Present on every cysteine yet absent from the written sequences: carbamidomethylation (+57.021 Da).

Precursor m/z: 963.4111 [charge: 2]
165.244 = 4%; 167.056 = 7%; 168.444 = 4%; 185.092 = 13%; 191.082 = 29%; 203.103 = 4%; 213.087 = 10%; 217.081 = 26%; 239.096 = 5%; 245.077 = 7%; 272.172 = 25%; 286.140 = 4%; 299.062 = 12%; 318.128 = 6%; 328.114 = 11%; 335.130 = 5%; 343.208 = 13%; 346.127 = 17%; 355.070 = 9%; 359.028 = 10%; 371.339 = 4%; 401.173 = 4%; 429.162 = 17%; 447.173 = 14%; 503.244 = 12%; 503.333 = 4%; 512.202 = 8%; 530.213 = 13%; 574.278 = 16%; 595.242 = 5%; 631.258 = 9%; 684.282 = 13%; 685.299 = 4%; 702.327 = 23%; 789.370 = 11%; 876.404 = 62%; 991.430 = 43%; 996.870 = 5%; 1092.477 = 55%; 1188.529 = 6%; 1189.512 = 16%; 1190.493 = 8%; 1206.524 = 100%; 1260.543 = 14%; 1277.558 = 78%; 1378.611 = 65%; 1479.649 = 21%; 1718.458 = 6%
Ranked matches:
1. TDETTTANTDSSGAACAPR [0.99]
Calculated mass: 1924.8069 Da | Error: +0.4 ppm | Backbone bonds with an ion: 15 of 18 | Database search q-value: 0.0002 | Source protein: Prolyl endopeptidase (SRIMR7_18080, A0ABY3Z171) | Location: 2-20
Fragment annotation: 185.092 [internal-TT-H2O], 203.103 [internal-TT], 217.081 [b2], 245.077 [internal-DE], 272.172 [y2], 318.128 [a3], 328.114 [b3-H2O], 343.208 [y3], 346.127 [b3], 429.162 [b4-H2O], 447.173 [b4], 503.244 [y4], 530.213 [b5-H2O], 574.278 [y5], 631.258 [b6-H2O], 702.327 [y7], 789.370 [y8], 876.404 [y9], 991.430 [y10], 1092.477 [y11], 1206.524 [y12], 1260.543 [y13-NH3], 1277.558 [y13], 1378.611 [y14], 1479.649 [y15]

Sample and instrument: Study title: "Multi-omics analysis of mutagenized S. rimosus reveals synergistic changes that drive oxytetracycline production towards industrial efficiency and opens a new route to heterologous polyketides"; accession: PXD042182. The biological source of the sample is Streptomyces rimosus subsp. rimosus. Recorded for this sample: material: cells. Digest: trypsin. The instrument was Q Exactive HF. Note that fragments of known charge are reported as if singly charged.